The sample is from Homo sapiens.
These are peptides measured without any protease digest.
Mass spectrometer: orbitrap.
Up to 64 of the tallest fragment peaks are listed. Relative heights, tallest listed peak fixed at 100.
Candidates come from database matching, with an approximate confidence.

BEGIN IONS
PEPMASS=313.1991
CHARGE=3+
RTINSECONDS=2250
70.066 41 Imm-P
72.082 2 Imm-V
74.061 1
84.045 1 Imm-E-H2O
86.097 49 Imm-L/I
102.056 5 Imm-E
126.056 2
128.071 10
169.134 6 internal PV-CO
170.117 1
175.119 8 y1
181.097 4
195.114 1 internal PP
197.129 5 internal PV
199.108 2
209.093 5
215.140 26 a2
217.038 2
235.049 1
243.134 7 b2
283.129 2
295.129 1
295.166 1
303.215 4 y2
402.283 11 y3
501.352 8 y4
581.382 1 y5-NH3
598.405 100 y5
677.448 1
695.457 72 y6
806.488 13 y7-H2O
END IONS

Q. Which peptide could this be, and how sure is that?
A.
  LEPPVVKR [high]

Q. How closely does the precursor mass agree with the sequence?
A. The error is -0.2 ppm relative to the theoretical m/z of 313.1992.

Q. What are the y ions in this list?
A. y1, y2, y3, y4, y5 and y6.